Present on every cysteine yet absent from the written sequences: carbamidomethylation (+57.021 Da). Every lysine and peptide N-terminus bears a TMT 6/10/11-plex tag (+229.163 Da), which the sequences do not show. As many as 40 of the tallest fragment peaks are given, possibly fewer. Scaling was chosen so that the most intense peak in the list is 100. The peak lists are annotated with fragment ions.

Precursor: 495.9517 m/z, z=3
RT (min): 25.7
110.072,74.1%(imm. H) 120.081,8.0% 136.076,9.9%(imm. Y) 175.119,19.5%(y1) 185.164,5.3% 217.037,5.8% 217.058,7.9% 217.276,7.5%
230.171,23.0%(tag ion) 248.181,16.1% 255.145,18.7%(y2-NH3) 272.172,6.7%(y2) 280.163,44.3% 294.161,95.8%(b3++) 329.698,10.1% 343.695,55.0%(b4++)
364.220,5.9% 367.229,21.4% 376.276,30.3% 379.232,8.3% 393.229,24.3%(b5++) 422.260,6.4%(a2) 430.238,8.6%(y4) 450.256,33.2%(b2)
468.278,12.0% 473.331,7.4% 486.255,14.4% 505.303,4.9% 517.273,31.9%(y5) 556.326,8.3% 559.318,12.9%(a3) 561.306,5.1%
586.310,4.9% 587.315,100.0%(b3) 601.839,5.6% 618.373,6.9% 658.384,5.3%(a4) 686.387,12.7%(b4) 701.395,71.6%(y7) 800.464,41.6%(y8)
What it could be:
- GYHVVLASASPR 0.99
Modified residues: only the fixed ones | Molecular formula: C64[13C]4H109N18[15N]O18 | Calculated mass: 1484.8303 Da | Share of listed intensity explained: 73% | Bonds covered: 8 of 11 | From protein: Acetylserotonin O-methyltransferase-like (Asmtl, A0A8I6AKB0) | Protein's organism: Rattus norvegicus | Residues the ladder does not order: G1-Y2, L6-A7, A9-S10

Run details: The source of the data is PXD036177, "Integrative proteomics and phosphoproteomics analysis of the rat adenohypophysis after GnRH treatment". In terms of species, the sample is from Rattus norvegicus. Proteolytic enzyme: trypsin. Instrument: Q Exactive HF (fragmentation by HCD).